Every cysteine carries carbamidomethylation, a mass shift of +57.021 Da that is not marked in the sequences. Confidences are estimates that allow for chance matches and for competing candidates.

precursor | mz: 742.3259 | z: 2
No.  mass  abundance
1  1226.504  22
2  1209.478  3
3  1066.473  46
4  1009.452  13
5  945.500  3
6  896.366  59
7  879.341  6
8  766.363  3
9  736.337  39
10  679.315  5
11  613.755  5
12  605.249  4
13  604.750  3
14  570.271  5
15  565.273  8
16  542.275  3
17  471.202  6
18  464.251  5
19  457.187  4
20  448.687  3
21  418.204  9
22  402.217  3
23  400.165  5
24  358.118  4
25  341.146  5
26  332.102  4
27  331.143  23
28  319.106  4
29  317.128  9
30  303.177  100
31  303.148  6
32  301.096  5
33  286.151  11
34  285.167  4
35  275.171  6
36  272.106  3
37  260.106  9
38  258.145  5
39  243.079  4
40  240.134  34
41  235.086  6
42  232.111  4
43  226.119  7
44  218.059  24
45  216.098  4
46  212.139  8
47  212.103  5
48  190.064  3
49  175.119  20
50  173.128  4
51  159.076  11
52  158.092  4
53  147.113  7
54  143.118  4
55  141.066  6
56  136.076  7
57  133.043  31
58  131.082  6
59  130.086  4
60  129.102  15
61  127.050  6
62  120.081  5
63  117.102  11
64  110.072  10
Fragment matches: 175.119 (y1) | 303.177 (y2) | 418.204 (y3) | 565.273 (y4) | 679.315 (y5) | 736.337 (y6) | 896.366 (y7) | 448.687 (y7++) | 1009.452 (y8) | 1066.473 (y9) | 1226.504 (y10) | 613.755 (y10++) | 159.076 (b2) | 258.145 (b3) | 158.092 (y1-NH3) | 285.167 (y2-H2O) | 286.151 (y2-NH3) | 879.341 (y7-NH3) | 1209.478 (y10-NH3) | 604.750 (y10-H2O++) | 141.066 (b2-H2O) | 240.134 (b3-H2O) | 400.165 (b4-H2O) | 457.187 (b5-H2O) | 570.271 (b6-H2O) | 131.082 (a2) | 190.064 (internal-CG-CO) | 218.059 (internal-CG) | 232.111 (internal-VC-CO) | 260.106 (internal-VC) | 317.128 (internal-VCG) | 331.143 (internal-CGL) | 332.102 (internal-CGN) | 120.081 (imm. F) | 133.043 (imm. C(cam)) | 605.249 (y10-H2O++ isotope)
Proposed sequence: GTVCGLCGNFDQR
Assignment confidence: firm
Modifications: only the fixed ones
Elemental formula: C59H94N20O21S2
Calculated monoisotopic mass: 1482.6344 Da
Precursor mass error: +1.9 ppm
Bonds covered: 11 of 12
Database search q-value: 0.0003
Precursor neutral mass: 1482.637 Da

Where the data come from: The proteins underwent trypsin digestion. Spectra from Q Exactive, fragmentation method HCD.